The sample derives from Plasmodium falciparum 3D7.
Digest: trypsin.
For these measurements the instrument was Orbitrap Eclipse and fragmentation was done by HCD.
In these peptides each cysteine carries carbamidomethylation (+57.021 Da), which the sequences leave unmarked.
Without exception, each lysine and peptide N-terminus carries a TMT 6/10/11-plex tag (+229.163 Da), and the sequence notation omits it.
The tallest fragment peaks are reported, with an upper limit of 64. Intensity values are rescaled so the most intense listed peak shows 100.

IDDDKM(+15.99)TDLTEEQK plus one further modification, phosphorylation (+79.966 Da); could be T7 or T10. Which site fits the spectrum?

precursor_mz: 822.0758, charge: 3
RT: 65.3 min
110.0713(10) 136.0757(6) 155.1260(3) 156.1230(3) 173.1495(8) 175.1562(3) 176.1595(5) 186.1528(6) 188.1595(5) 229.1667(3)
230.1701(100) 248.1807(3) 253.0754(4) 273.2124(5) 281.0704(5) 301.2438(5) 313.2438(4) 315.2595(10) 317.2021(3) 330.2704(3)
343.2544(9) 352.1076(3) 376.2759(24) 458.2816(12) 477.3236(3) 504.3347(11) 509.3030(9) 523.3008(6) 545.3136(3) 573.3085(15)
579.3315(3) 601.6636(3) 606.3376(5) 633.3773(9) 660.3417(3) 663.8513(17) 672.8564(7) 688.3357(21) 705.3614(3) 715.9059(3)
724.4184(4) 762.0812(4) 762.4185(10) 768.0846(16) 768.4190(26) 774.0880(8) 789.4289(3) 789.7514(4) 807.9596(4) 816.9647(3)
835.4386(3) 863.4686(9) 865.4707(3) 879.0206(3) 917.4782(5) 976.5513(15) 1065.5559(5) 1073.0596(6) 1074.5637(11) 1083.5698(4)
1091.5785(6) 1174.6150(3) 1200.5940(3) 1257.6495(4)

When tested against y5 at 863.4686, y6 at 976.5513 and y7 at 1091.5785, the placement at T7 holds and the placement at T10 does not. Site assignment: T7 (IDDDKM(+15.99)T(+79.97)DLTEEQK).

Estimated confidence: 99%
Fragment matches:
230.1701  intact tag
315.2595  a1
343.2544  b1
376.2759  y1
458.2816  b2
504.3347  y2
523.3008  b5++
545.3136  a3
573.3085  b3
633.3773  y3
660.3417  a4
688.3357  b4
762.4185  y4
863.4686  y5
976.5513  y6
1091.5785  y7
1174.6150  b6-H2O